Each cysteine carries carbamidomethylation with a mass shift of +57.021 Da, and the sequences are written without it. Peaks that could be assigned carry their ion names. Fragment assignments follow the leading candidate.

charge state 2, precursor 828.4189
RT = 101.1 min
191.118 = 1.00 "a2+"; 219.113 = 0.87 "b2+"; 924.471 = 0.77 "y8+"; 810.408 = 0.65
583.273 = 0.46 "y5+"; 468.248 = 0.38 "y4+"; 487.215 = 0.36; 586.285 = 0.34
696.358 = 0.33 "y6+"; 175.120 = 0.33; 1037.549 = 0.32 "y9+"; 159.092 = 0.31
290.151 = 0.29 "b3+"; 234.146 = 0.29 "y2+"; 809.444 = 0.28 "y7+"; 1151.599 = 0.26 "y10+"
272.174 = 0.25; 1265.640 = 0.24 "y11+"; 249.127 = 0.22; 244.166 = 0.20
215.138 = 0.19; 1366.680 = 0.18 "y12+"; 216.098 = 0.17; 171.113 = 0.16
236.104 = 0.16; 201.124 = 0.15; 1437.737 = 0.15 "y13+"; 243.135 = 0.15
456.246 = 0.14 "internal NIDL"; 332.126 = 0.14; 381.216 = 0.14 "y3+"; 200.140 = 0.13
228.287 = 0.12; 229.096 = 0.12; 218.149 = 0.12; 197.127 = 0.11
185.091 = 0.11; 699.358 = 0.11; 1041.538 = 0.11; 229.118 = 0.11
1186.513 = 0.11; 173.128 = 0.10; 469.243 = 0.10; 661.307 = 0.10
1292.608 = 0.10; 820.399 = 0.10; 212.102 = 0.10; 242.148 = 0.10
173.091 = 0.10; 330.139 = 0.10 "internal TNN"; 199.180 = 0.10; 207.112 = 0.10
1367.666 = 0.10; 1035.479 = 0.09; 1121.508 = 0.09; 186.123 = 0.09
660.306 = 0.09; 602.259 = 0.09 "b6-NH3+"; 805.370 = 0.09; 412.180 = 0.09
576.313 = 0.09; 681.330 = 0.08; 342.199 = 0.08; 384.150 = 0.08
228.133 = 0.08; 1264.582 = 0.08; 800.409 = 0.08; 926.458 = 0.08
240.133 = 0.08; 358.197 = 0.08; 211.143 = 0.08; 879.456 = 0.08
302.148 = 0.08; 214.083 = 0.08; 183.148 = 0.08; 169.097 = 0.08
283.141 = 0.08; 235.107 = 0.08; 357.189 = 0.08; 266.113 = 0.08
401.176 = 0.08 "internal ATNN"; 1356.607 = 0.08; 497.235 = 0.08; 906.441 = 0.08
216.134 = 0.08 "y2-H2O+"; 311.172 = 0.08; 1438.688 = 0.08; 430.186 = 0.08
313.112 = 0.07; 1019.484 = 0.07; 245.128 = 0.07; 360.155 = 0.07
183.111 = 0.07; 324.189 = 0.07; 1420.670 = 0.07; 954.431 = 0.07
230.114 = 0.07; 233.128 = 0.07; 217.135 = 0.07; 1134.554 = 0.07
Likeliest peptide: AFATNNIDLIDSFSK
Est. probability: 99%
Also possible: -
PTMs: none
Elemental formula: C74H114N18O25
Calculated mass: 1654.8203 Da
Protein match: Death domain-containing protein (A0A8R2DQD2)
Location: 21-35
Precursor neutral mass: 1654.823 Da
Order not shown by the fragments: A1-F2, S14-K15

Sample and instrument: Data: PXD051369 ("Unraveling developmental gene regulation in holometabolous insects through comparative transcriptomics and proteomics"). The sample was taken from Bombyx mori. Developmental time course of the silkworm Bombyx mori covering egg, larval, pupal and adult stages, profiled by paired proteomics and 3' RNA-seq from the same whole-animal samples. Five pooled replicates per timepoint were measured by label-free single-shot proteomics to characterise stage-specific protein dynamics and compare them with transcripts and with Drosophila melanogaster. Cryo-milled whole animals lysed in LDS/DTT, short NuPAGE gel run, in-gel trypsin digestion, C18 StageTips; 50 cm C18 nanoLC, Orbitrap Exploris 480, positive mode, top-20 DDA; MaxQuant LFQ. The sample: material: whole animal; time: pupa, day 3 post-pupation; stage: pupa. Proteins were cut into peptides with trypsin. Spectra were recorded on Orbitrap Exploris 480 using HCD fragmentation.